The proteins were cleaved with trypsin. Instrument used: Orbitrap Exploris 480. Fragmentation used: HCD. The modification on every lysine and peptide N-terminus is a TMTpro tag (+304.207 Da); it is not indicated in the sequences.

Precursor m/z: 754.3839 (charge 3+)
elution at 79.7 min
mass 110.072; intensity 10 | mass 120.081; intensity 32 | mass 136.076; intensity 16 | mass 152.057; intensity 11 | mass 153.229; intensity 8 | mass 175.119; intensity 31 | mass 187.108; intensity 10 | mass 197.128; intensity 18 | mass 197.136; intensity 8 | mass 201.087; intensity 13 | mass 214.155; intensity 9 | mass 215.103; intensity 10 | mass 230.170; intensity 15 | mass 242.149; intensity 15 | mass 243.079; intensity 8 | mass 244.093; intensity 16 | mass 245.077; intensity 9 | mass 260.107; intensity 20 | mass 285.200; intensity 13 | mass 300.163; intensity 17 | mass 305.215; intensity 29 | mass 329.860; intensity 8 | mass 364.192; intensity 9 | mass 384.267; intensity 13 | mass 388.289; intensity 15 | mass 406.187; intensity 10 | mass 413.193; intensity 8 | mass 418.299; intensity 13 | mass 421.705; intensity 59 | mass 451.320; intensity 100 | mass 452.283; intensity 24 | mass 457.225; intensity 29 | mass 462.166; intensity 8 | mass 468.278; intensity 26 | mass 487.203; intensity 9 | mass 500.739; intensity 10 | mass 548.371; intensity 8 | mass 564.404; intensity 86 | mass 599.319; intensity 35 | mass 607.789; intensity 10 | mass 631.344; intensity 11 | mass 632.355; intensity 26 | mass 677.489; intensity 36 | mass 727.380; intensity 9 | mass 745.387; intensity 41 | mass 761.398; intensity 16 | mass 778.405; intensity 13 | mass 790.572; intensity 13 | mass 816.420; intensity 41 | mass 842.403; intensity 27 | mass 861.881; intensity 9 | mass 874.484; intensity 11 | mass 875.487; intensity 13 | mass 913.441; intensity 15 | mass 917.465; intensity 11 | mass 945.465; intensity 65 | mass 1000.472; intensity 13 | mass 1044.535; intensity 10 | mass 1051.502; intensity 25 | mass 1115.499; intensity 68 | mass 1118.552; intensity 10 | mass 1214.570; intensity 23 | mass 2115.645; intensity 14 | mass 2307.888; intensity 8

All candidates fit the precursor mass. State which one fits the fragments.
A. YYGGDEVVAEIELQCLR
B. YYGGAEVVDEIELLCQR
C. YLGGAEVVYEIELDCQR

Answer: B
Number of matched b and y ions: 7 for A, 12 for B and 3 for C.

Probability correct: 0.99
Ion assignments: 136.076 [Imm-Y], 175.119 [y1], 305.215 [whole tag], 406.187 [y3], 468.278 [b1], 487.203 [int(DEIE)], 631.344 [b2], 632.355 [y5], 727.380 [b4-H2O], 745.387 [b4], 761.398 [y6], 816.420 [b5], 874.484 [y7], 917.465 [a6], 945.465 [b6], 1044.535 [b7], 1118.552 [y9]